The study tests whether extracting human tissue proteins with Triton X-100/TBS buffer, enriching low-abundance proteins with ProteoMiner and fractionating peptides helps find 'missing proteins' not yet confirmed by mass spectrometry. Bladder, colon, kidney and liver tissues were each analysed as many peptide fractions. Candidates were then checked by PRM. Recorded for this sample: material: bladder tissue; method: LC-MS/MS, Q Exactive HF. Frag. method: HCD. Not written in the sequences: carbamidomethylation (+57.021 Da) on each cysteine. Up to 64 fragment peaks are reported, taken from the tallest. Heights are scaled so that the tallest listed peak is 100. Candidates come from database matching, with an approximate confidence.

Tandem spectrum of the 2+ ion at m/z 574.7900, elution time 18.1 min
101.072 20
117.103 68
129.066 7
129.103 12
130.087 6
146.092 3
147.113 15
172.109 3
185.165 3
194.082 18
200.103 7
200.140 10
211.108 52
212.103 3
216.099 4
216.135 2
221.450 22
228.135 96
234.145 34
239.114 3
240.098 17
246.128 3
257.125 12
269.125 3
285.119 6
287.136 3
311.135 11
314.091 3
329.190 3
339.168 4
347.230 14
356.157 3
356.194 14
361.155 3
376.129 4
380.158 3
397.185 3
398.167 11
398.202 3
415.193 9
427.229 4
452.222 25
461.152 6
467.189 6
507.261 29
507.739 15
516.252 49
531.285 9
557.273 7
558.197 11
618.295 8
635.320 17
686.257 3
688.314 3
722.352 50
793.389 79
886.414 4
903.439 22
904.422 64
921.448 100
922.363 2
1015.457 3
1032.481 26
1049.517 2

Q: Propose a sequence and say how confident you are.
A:
- VQQASQCLSK, 99%

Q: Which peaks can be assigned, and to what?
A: {"y8": 921.448, "b2": 228.135, "y7": 793.389, "y8-NH3": 904.422, "b2-NH3": 211.108, "y6": 722.352, "y9-H2O++": 516.252, "y2": 234.145, "y4": 507.261, "y9-NH3": 1032.481, "y8-H2O++": 452.222, "y8-H2O": 903.439, "immonium Q": 101.072, "y5": 635.320, "y1": 147.113, "y3": 347.230, "b3": 356.194, "y1-H2O": 129.103, "internal-QQ": 257.125, "a2": 200.140, "internal-QQAS": 415.193, "y5-NH3": 618.295, "internal-QA": 200.103, "y1-NH3": 130.087, "internal-SQC": 376.129, "internal-SQ": 216.099, "b3-NH3": 339.168, "b4": 427.229, "internal-CLS": 361.155, "internal-QAS": 287.136, "internal-QA-CO": 172.109, "internal-QAS-H2O": 269.125, "y2-H2O": 216.135, "y9": 1049.517}